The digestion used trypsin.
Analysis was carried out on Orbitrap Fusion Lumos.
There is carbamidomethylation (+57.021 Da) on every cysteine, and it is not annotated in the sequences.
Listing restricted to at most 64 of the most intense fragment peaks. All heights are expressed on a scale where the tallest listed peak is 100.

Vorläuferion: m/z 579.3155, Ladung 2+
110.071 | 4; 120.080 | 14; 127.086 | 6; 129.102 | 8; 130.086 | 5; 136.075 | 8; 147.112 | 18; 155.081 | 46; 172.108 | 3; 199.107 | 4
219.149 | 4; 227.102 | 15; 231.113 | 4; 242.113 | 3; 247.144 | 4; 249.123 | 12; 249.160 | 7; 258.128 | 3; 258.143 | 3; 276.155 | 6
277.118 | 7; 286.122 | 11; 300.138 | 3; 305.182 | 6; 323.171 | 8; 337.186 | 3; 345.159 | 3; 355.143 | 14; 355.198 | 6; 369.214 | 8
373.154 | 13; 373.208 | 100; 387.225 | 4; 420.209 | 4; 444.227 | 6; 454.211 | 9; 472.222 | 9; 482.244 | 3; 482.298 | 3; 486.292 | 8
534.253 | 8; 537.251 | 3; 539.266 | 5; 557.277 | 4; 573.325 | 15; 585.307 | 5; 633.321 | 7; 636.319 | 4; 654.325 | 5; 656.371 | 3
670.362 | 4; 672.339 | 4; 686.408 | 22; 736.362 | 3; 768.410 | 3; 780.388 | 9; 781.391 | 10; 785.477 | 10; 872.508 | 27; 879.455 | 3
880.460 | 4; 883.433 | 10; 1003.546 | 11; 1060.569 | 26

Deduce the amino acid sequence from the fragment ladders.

Since the precursor at m/z 579.3155 has charge 2+, its neutral mass is 1156.616 Da.

The y ions, taken from the C-terminus, build up from water plus a proton (19.018):
y1 147.112: +128.094 = K
y2 276.155: +129.043 = E
y3 373.208: +97.053 = P
y4 486.292: +113.084 = L/I
y5 573.325: +87.033 = S
y6 686.408: +113.083 = L/I
y7 785.477: +99.069 = V
y8 872.508: +87.031 = S
y9 1003.546: +131.038 = M
y10 1060.569: +57.023 = G
From the last y ion to the whole peptide (MH+): 97.05 = P

Reading from the N-terminal end, the b series starts at a proton (1.007):
b2 155.081: +154.074 = a gap that could be G + P
b3 286.122: +131.041 = M
b4 373.154: +87.032 = S
b5 472.222: +99.068 = V
b6 585.307: +113.085 = L/I
b7 672.339: +87.032 = S

The peptide that matches is PGMSVISIPEK, with a calculated mass of 1156.616 Da. Telling L from I takes more than these masses.

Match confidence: almost certain
Labelled peaks: y1 = 147.11; y2 = 276.16; y3 = 373.21; y4 = 486.29; y5 = 573.33; y6 = 686.41; y7 = 785.48; y8 = 872.51; y9 = 1003.55; y10 = 1060.57; b2 = 155.08; b3 = 286.12; b4 = 373.15; b5 = 472.22; b6 = 585.31; b7 = 672.34; y1-H2O = 129.10; y1-NH3 = 130.09; y2-H2O = 258.14; y3-H2O = 355.20; b4-H2O = 355.14; b5-H2O = 454.21; b7-H2O = 654.33; a2 = 127.09; a3 = 258.13; a4 = 345.16; a5 = 444.23; PE-CO internal = 199.11; PE internal = 227.10; SVIS internal = 387.23